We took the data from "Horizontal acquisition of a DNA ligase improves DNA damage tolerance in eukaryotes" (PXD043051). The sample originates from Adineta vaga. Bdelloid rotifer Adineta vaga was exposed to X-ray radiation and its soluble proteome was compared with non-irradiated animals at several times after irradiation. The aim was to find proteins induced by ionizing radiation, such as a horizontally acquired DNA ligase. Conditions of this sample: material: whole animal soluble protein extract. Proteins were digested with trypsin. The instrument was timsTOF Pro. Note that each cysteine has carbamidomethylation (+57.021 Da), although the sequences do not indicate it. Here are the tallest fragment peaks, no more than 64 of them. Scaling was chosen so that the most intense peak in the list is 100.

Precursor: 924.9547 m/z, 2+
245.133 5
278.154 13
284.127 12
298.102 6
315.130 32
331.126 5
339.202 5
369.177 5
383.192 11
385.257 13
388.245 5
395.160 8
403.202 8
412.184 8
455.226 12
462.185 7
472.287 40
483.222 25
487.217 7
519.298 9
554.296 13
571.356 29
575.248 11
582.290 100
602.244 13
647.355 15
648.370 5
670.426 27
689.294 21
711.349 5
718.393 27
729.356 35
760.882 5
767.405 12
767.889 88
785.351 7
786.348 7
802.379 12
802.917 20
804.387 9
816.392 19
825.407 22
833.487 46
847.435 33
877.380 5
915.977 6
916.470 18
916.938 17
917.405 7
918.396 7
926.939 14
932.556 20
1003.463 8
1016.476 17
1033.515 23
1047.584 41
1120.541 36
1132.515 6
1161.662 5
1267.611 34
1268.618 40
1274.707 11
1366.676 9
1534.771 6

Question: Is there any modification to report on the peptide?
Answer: No, there is none to report.

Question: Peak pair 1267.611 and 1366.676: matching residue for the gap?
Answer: Peak-to-peak difference 99.065; matches valine (V), residue mass 99.068.

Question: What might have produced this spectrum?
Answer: AQDPAVFSWEAQQIMK
Probability: 99%

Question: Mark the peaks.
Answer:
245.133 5 none
278.154 13 y2
284.127 12 none
298.102 6 b3-NH3
315.130 32 b3
331.126 5 none
339.202 5 none
369.177 5 none
383.192 11 internal-DPAV
385.257 13 none
388.245 5 none
395.160 8 b4-NH3
403.202 8 none
412.184 8 b4
455.226 12 a5
462.185 7 none
472.287 40 none
483.222 25 b5
487.217 7 none
519.298 9 y4
554.296 13 a6
571.356 29 none
575.248 11 none
582.290 100 b6
602.244 13 none
647.355 15 y5
648.370 5 none
670.426 27 none
689.294 21 none
711.349 5 b7-H2O
718.393 27 y6
729.356 35 b7
760.882 5 none
767.405 12 none
767.889 88 y13(2+)
785.351 7 none
786.348 7 none
802.379 12 none
802.917 20 none
804.387 9 none
816.392 19 b8
825.407 22 y14(2+)
833.487 46 none
847.435 33 y7
877.380 5 none
915.977 6 none
916.470 18 none
916.938 17 none
917.405 7 none
918.396 7 none
926.939 14 none
932.556 20 none
1003.463 8 none
1016.476 17 y8-NH3
1033.515 23 y8
1047.584 41 none
1120.541 36 y9
1132.515 6 none
1161.662 5 none
1267.611 34 y10
1268.618 40 y10 13C
1274.707 11 none
1366.676 9 y11
1534.771 6 y13
Probably mixed in: LMASGDNIDVYVVSPIR (2+, m/z 924.98): b2 245.133, y3 385.257, b4 403.202, y4 472.287, y5 571.356, b6 575.248, y6 670.426, b7 689.294, b8 802.379, y7 833.487, b9 917.405, y8 932.556, y9 1047.584, y11 1274.707